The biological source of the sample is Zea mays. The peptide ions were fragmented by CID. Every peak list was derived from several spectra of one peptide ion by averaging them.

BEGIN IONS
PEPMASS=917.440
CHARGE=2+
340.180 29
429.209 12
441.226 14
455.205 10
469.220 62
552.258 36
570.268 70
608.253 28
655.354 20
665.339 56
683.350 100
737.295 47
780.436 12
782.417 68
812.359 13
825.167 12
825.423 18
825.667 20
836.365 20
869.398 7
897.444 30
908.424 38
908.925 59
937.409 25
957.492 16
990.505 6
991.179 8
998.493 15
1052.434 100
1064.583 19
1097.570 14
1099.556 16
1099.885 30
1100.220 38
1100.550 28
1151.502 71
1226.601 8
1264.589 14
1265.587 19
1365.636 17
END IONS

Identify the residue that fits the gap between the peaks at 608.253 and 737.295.
The spacing comes out at 129.042. That corresponds to glutamate (E), residue mass 129.043.

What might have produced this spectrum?
PLEETIVDTVEC[Carbamidomethyl]C[Carbamidomethyl]LR
Confidence: high

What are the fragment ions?
1052.434 y_8
683.350 b_6
1151.502 y_9
570.268 b_5
782.417 b_7
469.220 b_4
908.925 p-NH3++
665.339 b_6-H2O
737.295 y_5
908.424 p-H2O++
552.258 b_5-H2O
897.444 b_8
340.180 b_3
608.253 y_4
937.409 y_7
836.365 y_6
655.354 a_6
1265.587 y_10 13C
1365.636 y_11
998.493 b_9
1097.570 b_10
1264.589 y_10
441.226 a_4
812.359 y_13++
1226.601 b_11

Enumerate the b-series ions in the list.
b3, b4, b5, b6, b7, b8, b9, b10 and b11.

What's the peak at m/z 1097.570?
Ion: b_10. m/z: 1097.570. Corresponds to the first 10 residues (PLEETIVDTV), charge 1+.